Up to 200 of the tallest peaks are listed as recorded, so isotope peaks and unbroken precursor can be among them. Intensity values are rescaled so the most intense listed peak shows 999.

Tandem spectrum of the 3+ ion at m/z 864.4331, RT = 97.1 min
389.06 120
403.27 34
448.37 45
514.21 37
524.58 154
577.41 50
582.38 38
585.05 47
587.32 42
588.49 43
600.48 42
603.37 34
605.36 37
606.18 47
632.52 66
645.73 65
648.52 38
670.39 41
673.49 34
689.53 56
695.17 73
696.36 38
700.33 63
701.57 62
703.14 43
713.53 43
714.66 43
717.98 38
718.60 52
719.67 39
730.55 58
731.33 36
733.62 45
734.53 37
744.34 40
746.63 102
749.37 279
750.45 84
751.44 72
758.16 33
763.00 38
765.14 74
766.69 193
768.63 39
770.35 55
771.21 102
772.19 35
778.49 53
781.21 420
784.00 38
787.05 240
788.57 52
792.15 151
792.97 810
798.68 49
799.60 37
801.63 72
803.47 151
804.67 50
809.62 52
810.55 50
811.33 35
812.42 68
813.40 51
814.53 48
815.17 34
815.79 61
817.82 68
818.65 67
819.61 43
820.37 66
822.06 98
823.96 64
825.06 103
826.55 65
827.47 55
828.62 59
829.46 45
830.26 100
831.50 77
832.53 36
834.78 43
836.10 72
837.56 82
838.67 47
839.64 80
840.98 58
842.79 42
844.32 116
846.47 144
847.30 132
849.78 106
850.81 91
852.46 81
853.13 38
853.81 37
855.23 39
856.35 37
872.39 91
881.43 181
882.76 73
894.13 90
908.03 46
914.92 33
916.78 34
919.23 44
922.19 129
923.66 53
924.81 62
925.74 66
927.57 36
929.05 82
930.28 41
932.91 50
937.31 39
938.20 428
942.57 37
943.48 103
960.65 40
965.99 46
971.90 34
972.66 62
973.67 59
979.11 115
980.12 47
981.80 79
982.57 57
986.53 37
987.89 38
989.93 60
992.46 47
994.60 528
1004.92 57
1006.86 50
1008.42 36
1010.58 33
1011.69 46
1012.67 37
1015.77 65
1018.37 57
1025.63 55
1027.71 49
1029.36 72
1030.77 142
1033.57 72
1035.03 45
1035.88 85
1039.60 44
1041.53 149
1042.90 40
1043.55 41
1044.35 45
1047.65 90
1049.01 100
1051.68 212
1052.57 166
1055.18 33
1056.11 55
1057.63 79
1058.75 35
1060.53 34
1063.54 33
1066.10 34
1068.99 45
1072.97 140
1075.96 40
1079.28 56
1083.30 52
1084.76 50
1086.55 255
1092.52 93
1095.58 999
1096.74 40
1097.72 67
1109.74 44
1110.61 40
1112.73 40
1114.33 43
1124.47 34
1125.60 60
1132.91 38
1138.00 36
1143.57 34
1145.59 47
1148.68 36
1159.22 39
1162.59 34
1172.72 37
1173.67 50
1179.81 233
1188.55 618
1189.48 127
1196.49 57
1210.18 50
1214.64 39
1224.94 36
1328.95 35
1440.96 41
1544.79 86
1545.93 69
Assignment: SEWSDLLNDLQKDGKITAEEATK (prob. 99%)
Modifications: none; Formula: C111H179N29O42; Calculated monoisotopic mass: 2590.2762 Da; Mass error: +0.5 ppm; Protein's organism: Mus musculus
Matched peaks:
- 524.58: y10(2+)
- 749.37: y7
- 750.45: y7 iso1
- 766.69: y14(2+)
- 803.47: a7
- 881.43: y16(2+)
- 922.19: b16(2+)
- 1047.65: y10
- 1051.68: y19(2+)
- 1060.53: b9
- 1072.97: b19(2+)
- 1162.59: y11
- 1188.55: y21(2+)
- 1544.79: b13
- 1545.93: b13 iso1

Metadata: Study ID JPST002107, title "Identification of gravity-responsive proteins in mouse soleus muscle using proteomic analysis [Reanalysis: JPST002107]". The analysed material came from Mus musculus. Soleus muscle proteins, apparently split into soluble and insoluble fractions, tryptic digestion, LC-MS/MS data-dependent acquisition on LTQ Orbitrap Elite; Mascot search against UniProt, 1% FDR; label-free quantification in Progenesis. Recorded for this sample: strain: C57BL/6J; material: soleus muscle; treatment: hypergravity. Protein cleavage by trypsin. What were the spectra measured on? LTQ Orbitrap Elite. Expect fragment mass errors of up to 0.5 m/z.